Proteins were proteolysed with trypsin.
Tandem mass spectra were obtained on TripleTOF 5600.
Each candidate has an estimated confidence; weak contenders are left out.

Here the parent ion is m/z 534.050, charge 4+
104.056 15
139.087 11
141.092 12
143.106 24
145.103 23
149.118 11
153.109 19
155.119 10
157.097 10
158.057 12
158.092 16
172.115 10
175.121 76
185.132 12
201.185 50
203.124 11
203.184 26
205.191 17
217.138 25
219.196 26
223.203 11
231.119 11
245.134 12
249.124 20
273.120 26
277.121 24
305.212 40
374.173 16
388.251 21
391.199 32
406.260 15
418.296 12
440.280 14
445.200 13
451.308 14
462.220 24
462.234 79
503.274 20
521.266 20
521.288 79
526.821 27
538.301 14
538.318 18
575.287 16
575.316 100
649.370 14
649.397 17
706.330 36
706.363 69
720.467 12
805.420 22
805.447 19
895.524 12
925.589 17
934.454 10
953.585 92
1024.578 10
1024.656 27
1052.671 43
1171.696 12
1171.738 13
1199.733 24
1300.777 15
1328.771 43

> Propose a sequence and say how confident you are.
[+304.2054]-TDK[+304.2054]VFEVMLATDR (prob. 0.99)

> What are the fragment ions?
{"104.056": "Imm-M", "158.092": "y1-NH3+", "175.121": "y1+", "203.124": "internal-VM-CO", "217.138": "internal-ML-CO", "231.119": "internal-VM", "245.134": "internal-ML", "249.124": "internal-FE-CO", "273.120": "y2-NH3+", "277.121": "internal-FE", "305.212": "intact tag", "374.173": "y3-NH3+", "391.199": "y3+", "406.260": "b1+", "445.200": "y4-NH3+", "462.234": "y4+", "503.274": "b2-H2O+", "521.288": "b2+", "538.301": "y11+++", "575.316": "y5+", "706.363": "y6+", "805.420": "y7+", "925.589": "a3+", "934.454": "y8+", "953.585": "b3+", "1052.671": "b4+", "1171.738": "a5+", "1199.733": "b5+", "1300.777": "a6+", "1328.771": "b6+"}